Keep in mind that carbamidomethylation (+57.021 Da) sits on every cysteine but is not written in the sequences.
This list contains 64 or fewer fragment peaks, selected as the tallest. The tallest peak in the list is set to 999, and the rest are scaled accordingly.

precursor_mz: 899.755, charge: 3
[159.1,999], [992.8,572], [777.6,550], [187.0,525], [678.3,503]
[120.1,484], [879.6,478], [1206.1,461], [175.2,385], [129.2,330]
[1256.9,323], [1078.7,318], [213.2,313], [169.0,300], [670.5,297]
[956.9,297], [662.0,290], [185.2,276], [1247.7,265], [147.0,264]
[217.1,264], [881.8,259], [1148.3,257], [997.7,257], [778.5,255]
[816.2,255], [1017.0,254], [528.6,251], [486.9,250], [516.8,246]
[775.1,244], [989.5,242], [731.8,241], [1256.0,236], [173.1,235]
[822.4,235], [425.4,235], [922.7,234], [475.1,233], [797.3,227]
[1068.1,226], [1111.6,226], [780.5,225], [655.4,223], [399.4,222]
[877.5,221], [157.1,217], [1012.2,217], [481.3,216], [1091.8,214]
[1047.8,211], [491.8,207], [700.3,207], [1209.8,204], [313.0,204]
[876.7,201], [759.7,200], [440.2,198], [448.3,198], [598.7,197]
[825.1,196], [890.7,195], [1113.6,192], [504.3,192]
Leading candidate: EGNQHVLLSDILGDEDHLGDMDFK
Confidence in the match: 0.90
Molecular formula: C115H177N31O42S | Monoisotopic mass: 2696.2388 Da | Cleavages seen: 5 of 23 | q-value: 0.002 | Order not shown by the fragments: E1-G2, N3-V6, L7-H17, L18-G19, D20-F23
What each peak is:
F immonium: 120.1
y1-18: 129.2
y1: 147.0
a2: 159.1
b2-18: 169.0
b2: 187.0
y5: 655.4
y18^3: 678.3
y7: 825.1
y18^2: 1017.0
y22^2: 1256.0

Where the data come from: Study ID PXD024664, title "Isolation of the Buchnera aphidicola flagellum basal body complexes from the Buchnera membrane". The sample was taken from Buchnera aphidicola str. APS (Acyrthosiphon pisum). Tests a procedure to isolate flagellum basal body complexes from the membrane of the aphid endosymbiont Buchnera aphidicola. Samples were taken at five successive purification steps (lysate, pH 10, first spin, third spin, final pellet) and analysed by proteomics to follow the enrichment of flagellum-related proteins. Sample details: strain: APS (symbiont of Acyrthosiphon pisum); material: Buchnera cells isolated from pea aphids; host: Acyrthosiphon pisum line LSR1, 4th instar. The enzyme used for digestion was trypsin. Acquired on Orbitrap Fusion. Fragment m/z values are accurate only to about 0.5.